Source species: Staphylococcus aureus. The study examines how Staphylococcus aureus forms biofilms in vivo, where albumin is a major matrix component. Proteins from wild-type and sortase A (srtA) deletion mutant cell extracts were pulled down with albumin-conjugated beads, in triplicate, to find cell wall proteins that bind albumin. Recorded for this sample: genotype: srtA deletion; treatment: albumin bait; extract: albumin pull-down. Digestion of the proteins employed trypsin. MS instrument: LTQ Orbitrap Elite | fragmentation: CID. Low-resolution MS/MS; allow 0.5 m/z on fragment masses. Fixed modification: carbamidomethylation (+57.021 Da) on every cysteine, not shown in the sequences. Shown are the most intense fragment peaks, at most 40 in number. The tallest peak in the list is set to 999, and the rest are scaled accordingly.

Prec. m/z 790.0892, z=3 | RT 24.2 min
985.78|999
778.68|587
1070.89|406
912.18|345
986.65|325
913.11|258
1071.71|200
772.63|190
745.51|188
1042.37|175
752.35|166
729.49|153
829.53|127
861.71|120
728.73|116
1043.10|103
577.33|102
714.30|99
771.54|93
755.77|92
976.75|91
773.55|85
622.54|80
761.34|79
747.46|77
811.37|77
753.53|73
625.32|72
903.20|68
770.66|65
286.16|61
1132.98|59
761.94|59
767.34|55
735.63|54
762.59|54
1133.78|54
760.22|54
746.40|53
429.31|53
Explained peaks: 829.53 y7, 622.54 y11^2+, 861.71 y15^2+, 912.18 y16^2+ +T, 985.78 y17^2+ +F, 1042.37 y18^2+ +L, 1070.89 y19^2+ +G, 286.16 b3 +NNG, 770.66 b14^2+, 903.20 y16-H2O^2+, 976.75 y17-H2O^2+, 714.30 y19^3+ or y6-H2O, 752.35 y20^3+ or y13-H2O^2+
ID: NNGLFTTVYDKTGKPTKEVQK
ID confidence: high
Other candidates: -
Error: +1.0 ppm; Explained intensity: 45%; Cleavages seen: 7 of 20; Stretches of unproven order: T7-D10, K11-K14, P15-K21